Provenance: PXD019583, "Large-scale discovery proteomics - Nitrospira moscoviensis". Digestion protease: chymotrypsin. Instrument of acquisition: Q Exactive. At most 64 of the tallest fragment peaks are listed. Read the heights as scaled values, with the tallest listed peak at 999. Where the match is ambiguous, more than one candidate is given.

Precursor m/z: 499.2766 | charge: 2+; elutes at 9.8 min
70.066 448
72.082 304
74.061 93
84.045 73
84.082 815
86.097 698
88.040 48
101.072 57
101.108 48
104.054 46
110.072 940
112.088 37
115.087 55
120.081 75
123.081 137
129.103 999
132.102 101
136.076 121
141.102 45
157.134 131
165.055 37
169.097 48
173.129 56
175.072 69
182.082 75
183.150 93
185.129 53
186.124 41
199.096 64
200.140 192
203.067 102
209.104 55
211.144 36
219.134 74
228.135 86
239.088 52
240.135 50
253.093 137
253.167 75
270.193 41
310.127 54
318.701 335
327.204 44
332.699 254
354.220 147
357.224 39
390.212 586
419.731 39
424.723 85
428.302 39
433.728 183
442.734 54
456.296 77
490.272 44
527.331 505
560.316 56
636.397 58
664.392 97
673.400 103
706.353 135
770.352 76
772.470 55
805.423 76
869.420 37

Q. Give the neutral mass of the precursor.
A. Evaluating 2 × (m/z − 1.00728) gives 996.539 Da.

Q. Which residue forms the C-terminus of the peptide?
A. Leucine or isoleucine (L/I).

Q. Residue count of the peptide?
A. The peptide has 9 residues.

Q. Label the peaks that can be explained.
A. y1 +L = 132.10, y2 +S = 219.13, y8²⁺ = 442.73, b2 +IR = 270.19, b3 +S = 357.22, b4 +V = 456.30, b5 +A = 527.33, b6 +H = 664.39, b6²⁺ = 332.70, b7²⁺ +D = 390.21, b8²⁺ +S = 433.73, b2-NH3 = 253.17, b8-H2O²⁺ = 424.72, a4 = 428.30, a6 = 636.40, precursor-H2O²⁺ = 490.27, internal DS-CO = 175.07, internal DS = 203.07, internal AH = 209.10, internal HD = 253.09, immonium V = 72.08, immonium L/I = 86.10, immonium D = 88.04, immonium H = 110.07, immonium R-NH3 = 112.09

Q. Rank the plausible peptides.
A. IRSVAHDSL (confidence 99%)

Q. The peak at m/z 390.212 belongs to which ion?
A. Assignment for m/z 390.212: b7²⁺, i.e. the first 7 residues (IRSVAHD), charge 2+.

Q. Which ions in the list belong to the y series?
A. y1, y2 and y8.